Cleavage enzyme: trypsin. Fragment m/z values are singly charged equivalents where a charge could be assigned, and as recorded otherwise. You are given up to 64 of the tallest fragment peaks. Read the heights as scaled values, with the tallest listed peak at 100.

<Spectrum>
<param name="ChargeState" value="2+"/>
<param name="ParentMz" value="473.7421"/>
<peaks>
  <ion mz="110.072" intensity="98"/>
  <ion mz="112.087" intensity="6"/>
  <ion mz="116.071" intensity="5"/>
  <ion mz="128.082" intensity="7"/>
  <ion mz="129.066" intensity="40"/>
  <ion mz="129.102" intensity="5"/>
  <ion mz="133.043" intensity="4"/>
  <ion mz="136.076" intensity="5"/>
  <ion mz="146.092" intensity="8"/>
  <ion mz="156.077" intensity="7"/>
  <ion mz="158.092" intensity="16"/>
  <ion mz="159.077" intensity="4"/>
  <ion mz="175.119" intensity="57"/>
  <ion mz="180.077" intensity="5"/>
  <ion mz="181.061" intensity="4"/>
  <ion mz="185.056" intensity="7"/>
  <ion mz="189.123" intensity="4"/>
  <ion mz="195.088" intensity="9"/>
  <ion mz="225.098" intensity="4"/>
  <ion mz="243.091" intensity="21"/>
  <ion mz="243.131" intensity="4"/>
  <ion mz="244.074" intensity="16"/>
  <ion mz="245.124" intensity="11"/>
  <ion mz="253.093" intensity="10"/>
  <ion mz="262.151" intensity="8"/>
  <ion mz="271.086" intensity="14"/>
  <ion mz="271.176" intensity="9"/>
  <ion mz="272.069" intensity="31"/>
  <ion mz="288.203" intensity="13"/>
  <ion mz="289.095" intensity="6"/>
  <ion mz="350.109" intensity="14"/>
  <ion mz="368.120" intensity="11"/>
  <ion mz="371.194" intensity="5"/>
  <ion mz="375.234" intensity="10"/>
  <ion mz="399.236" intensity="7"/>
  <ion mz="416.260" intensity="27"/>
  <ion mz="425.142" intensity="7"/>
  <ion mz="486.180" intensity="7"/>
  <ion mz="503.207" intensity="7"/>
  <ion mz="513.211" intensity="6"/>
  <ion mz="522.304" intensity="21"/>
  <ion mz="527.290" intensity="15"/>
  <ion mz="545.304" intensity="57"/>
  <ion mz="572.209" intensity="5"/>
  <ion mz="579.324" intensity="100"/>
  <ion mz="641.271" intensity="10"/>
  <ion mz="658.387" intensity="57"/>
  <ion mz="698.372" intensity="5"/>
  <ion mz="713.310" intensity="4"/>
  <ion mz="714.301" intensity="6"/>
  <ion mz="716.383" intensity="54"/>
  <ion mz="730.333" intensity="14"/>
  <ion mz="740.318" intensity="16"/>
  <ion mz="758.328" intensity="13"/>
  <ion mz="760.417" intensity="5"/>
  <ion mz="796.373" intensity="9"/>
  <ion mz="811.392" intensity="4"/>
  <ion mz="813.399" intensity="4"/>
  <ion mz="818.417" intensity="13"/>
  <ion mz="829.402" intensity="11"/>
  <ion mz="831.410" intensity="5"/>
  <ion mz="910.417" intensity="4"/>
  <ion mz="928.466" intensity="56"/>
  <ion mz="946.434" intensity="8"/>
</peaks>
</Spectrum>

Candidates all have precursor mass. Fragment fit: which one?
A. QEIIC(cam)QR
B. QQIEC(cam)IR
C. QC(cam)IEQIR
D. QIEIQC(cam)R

Answer: C
Matched b and y ions stand at 3 for A, 3 for B, 7 for C and 3 for D.

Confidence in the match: 0.99
Matched peaks:
- y(1), 175.12
- y(2), 288.20
- y(3), 416.26
- y(4), 545.30
- y(5), 658.39
- y(6), 818.42
- b(2), 289.10
- y(1)-17, 158.09
- y(2)-17, 271.18
- y(3)-17, 399.24
- y(4)-18, 527.29
- b(2)-18, 271.09
- b(2)-17, 272.07
- b(4)-18, 513.21
- b(5)-18, 641.27
- IEQ internal, 371.19
- Imm-R-17, 112.09
- Imm-C(cam), 133.04